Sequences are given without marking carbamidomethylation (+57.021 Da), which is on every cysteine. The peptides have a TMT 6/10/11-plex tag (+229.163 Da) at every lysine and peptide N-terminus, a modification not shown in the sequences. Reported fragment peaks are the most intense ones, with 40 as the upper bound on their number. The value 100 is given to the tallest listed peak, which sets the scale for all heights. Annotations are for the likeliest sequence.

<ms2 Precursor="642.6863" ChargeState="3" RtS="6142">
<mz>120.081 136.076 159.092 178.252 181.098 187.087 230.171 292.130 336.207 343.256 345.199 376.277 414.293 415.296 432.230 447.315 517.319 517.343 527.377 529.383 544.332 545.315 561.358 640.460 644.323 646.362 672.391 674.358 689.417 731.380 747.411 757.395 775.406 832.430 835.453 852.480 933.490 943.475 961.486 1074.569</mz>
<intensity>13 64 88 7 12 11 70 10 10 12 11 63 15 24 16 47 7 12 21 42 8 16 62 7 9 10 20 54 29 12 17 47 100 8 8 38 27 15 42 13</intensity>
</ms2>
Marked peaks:
y1+ 376.277
y2+ 447.315
y3+ 561.358
y4+ 689.417
y5+ 852.480
b1+ 345.199
b2+ 432.230
b3+ 545.315
b4+ 674.358
b5+ 775.406
b6+ 961.486
b7+ 1074.569
y3-NH3+ 544.332
y4-NH3+ 672.391
y5-NH3+ 835.453
b5-H2O+ 757.395
b6-H2O+ 943.475
a3+ 517.319
a4+ 646.362
a5+ 747.411
a6+ 933.490
int YQ 292.130
imm Y 136.076
imm W 159.092
tag ion 230.171
Leading candidate: DSLETWIYQNAK, probability 99%
PTMs: only the fixed ones
Theoretical neutral mass: 1925.0300 Da
Precursor mass error: +3.7 ppm
Intensity explained: 80%
Source protein: Thoeris protein ThsB TIR-like domain-containing protein (Dhaf_4659, B8FXQ5)
Position in protein: 116-127
Species: Desulfitobacterium hafniense
Residues the ladder does not order: none

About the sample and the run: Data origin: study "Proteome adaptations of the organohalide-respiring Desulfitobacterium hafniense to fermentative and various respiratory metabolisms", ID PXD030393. Sample source (organism): Desulfitobacterium hafniense DCB-2. Sample conditions: strain: DCB-2; material: cells; extract: OFF-Gel peptide fraction; fraction: 01. Proteins were digested with trypsin. Data were collected with HCD fragmentation on Orbitrap Fusion Lumos.